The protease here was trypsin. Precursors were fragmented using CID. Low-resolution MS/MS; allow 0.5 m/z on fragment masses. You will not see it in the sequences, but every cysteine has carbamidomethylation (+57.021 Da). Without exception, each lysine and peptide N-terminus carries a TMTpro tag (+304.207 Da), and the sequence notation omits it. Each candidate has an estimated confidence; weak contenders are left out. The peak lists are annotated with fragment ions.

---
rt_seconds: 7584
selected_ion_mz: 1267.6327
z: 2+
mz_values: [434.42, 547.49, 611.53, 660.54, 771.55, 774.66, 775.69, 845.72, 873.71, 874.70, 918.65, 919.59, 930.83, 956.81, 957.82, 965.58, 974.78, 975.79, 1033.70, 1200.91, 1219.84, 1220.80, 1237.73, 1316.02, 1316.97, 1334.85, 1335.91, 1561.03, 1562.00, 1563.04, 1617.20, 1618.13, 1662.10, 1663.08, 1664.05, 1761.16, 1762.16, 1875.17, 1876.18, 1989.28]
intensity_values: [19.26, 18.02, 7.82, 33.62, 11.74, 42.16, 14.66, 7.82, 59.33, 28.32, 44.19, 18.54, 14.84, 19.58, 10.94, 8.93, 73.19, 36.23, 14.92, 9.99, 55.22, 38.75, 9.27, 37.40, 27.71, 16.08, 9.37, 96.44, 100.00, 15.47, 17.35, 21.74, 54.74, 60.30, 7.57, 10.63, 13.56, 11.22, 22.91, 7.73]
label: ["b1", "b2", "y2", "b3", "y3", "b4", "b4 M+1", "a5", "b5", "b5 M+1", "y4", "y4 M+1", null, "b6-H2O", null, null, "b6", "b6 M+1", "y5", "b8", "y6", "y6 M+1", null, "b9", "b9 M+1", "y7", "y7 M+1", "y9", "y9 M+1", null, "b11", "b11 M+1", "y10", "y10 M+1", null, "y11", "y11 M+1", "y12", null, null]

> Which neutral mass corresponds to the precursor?
The expression (m/z − 1.00728) × 2 evaluates to 2533.251 Da.

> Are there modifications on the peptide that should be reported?
None.

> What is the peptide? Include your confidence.
* ELLNVTPEDWDFCCK (confidence 99%)

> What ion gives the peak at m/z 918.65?
The peak at m/z 918.65 belongs to y4, i.e. the last 4 residues (FCCK), charge 1+.